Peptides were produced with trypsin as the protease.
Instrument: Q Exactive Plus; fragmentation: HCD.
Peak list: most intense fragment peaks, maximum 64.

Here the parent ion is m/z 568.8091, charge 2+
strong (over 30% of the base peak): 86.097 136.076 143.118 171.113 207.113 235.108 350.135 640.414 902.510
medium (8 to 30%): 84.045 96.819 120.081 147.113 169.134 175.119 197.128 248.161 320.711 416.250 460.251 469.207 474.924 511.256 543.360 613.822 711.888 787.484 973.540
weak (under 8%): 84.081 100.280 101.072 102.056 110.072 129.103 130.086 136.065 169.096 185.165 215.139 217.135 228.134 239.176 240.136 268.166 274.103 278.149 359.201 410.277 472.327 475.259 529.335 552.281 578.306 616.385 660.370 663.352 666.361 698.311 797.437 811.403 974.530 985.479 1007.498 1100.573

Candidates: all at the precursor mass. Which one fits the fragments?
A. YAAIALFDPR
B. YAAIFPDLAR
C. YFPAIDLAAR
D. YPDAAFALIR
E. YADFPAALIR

E: YADFPAALIR. Count of matched b and y ions: 4 for A, 5 for B, 2 for C, 3 for D and 10 for E.

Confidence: 0.99
Ions assigned:
640.414  y6
136.076  imm(Y)
86.097  imm(L/I)
207.113  a2
350.135  b3
235.108  b2
902.510  y8
787.484  y7
120.081  imm(F)
973.540  y9
175.119  y1
543.360  y5
320.711  y6^2+
472.327  y4
240.136  PAA internal
169.096  PA internal